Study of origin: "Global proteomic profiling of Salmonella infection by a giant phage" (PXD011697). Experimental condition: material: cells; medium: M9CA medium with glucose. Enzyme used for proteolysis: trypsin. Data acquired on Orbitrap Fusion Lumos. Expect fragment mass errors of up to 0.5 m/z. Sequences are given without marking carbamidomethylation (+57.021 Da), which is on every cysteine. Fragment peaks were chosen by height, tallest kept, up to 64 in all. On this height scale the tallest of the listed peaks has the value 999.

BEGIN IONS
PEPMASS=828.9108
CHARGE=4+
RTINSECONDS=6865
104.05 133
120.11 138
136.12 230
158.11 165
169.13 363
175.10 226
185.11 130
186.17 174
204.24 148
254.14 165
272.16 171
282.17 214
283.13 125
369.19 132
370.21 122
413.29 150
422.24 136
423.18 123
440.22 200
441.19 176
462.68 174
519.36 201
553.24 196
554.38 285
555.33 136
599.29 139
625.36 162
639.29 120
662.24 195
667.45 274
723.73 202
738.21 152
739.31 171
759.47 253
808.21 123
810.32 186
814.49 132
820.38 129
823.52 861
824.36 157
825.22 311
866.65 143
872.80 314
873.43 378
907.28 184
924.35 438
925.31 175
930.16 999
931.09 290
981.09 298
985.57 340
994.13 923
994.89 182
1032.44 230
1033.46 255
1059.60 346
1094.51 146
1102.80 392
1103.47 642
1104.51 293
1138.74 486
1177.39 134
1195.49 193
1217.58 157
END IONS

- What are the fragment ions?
  104.05 [M immonium]; 120.11 [F immonium]; 136.12 [Y immonium]; 158.11 [a2 or y1-17]; 175.10 [y1]; 186.17 [b2]; 272.16 [y2-18]; 282.17 [y4^2]; 662.24 [b6]; 667.45 [y10^2]; 759.47 [y12^2 or y19^3]; 808.21 [b7-17]; 820.38 [y6]; 823.52 [y13^2]; 825.22 [b7]; 873.43 [y14^2]; 907.28 [b8-17]; 924.35 [b8]; 925.31 [b8 13C]; 930.16 [y15^2]; 994.13 [y16^2]; 1059.60 [y17^2]; 1103.47 [y18^2]; 1138.74 [y19^2]; 1177.39 [y9]; 1195.49 [b11]

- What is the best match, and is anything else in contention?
  NASM[+15.9949]LEYVIASMQNVQALRPFLEQCIDR (0.99)

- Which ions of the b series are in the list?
  b2, b6, b7, b8 and b11.

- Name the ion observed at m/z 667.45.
  The identity of the m/z 667.45 peak is y10^2: the last 10 residues (RPFLEQCIDR), charge 2+.

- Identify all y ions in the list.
  y1, y4, y6, y9, y10, y13, y14, y15, y16, y17, y18 and y19.

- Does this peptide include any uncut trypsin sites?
  The peptide contains none.